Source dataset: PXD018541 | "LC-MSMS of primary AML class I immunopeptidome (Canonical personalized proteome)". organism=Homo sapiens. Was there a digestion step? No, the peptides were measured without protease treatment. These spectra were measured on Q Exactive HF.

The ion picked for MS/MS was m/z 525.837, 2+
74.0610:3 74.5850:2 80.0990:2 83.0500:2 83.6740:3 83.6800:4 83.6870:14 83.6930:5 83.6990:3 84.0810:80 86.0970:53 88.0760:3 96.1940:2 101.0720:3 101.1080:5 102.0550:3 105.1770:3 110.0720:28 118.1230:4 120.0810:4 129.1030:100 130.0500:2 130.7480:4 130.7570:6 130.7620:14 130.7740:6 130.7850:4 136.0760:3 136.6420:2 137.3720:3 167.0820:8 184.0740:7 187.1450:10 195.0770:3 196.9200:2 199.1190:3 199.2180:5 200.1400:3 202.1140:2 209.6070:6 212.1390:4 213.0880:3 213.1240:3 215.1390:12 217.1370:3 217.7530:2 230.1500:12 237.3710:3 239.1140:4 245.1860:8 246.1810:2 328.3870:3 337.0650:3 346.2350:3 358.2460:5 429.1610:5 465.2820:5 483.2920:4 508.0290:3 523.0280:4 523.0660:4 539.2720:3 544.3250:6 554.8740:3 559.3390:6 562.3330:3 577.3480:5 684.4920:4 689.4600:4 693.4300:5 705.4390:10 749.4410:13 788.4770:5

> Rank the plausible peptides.
#1 KTKPIHTII (0.99)

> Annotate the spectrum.
74.0610 = immonium T | 84.0810 = immonium K-NH3 | 86.0970 = immonium L/I | 101.1080 = a(1) | 110.0720 = immonium H | 212.1390 = b(2)-H2O | 213.1240 = b(2)-NH3 | 230.1500 = b(2) | 245.1860 = y(2) | 346.2350 = y(3) | 358.2460 = b(3) | 465.2820 = y(4)-H2O | 483.2920 = y(4) | 562.3330 = int(PIHTI) | 693.4300 = y(6) | 705.4390 = b(6) | 788.4770 = b(7)-H2O

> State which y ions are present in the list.
y2, y3, y4 and y6.

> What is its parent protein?
MAX gene-associated protein (MGA, Q8IWI9), residues 1032 to 1040.

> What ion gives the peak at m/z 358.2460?
The signal at m/z 358.2460 is annotated b(3): the first 3 residues (KTK), charge 1+.

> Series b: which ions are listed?
b2, b3 and b6.